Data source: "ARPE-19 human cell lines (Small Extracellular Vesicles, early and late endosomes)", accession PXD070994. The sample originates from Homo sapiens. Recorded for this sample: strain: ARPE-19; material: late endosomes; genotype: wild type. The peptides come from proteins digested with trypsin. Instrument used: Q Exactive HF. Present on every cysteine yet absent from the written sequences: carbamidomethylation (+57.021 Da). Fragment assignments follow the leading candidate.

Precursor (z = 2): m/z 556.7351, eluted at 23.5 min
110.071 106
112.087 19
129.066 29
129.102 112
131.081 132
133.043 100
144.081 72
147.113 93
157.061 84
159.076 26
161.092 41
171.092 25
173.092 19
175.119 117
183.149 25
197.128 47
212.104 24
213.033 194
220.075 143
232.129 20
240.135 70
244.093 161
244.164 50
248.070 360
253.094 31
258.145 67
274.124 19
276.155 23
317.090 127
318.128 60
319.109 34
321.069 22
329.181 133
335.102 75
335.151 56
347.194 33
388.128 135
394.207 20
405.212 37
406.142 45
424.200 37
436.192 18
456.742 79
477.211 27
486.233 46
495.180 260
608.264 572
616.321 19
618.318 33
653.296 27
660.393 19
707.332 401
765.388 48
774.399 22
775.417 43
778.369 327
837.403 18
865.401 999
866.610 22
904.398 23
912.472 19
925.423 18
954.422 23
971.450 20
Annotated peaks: 175.119: y1, 335.151: y2, 495.180: y3, 608.264: y4, 707.332: y5, 778.369: y6, 865.401: y7, 248.070: b2, 335.102: b3, 406.142: b4, 424.200: y7-H2O^2+, 317.090: b3-H2O, 388.128: b4-H2O, 220.075: a2, 131.081: int(SA-CO), 159.076: int(SA), 240.135: int(SAV-H2O), 258.145: int(SAV), 274.124: int(LC), 319.109: int(CSA), 321.069: int(CC), 112.087: imm R-NH3, 133.043: imm C(cam)
Best match: SCSAVLCCR
P(correct): 99%
Modified residues: only the fixed ones
Elemental formula: C41H73N15O15S3
Calculated monoisotopic mass: 1111.4573 Da
Precursor error: -1.5 ppm
Intensity explained: 68%
Bonds covered: 7 of 8
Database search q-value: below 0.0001
Protein: Phospholipid-transporting ATPase IH (ATP11A, P98196)
Protein positions: 790-798
Measured neutral mass: 1111.456 Da
Stretches of unproven order: S1-C2